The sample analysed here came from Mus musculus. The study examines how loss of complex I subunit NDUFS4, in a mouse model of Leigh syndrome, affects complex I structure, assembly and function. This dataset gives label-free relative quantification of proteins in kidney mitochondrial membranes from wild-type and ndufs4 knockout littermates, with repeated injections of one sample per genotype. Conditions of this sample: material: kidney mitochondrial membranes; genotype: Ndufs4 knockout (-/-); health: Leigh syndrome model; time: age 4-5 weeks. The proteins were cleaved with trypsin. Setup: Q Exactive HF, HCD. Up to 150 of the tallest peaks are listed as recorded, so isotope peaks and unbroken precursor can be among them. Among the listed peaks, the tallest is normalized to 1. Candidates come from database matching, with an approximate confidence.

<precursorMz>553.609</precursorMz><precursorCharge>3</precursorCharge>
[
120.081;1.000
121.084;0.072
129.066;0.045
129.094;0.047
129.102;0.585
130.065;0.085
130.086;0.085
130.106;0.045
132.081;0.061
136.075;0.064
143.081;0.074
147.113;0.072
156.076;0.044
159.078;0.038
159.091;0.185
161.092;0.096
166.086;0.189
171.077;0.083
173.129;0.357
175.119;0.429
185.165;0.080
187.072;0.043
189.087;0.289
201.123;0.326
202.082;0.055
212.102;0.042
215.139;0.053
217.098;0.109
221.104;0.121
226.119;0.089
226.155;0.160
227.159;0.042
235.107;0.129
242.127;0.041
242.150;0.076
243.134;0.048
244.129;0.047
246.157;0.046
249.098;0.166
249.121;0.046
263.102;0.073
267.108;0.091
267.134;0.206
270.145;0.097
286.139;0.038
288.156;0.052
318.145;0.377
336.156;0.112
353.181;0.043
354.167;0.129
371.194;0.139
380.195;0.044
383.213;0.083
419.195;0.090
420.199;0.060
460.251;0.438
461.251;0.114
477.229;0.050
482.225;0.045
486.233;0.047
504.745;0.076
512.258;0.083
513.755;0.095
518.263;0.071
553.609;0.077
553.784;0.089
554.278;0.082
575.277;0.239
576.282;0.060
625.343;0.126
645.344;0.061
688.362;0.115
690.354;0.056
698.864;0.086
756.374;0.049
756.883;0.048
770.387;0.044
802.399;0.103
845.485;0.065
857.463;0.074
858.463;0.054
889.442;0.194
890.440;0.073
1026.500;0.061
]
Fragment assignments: 175.119 -> y(1) | 460.251 -> y(4) | 575.277 -> y(5) | 688.362 -> y(6) | 802.399 -> y(7) | 889.442 -> y(8) | 1026.500 -> y(9) | 513.755 -> y(9)++ | 698.864 -> y(12)++ | 756.374 -> y(13)++ | 263.102 -> b(2) | 770.387 -> b(6) | 486.233 -> b(8)++ | 504.745 -> y(9)-H2O++ | 690.354 -> y(12)-NH3++ | 244.129 -> b(4)-NH3++ | 477.229 -> b(8)-H2O++ | 235.107 -> a(2) | 553.609 -> precursor+++ | 286.139 -> int LDG | 380.195 -> int IEH | 120.081 -> immonium F | 121.084 -> immonium F iso1 | 461.251 -> y(4) iso1 | 576.282 -> y(5) iso1 | 890.440 -> y(8) iso1
Best hit: FDKIEHSNLDGLDR
Confidence: confident, 99%
Modified residues: none
Formula: C71H111N21O25
Monoisotopic mass: 1657.8060 Da
Intensity explained: 38%
Bonds covered: 9 of 13
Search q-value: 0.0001
Protein match: Low-density lipoprotein receptor-related protein 2 (Lrp2, A2ARV4)
Position in protein: 890-903
Organism: Mus musculus
Precursor neutral mass: 1657.805 Da
Stretches of unproven order: K3-E5, G11-D13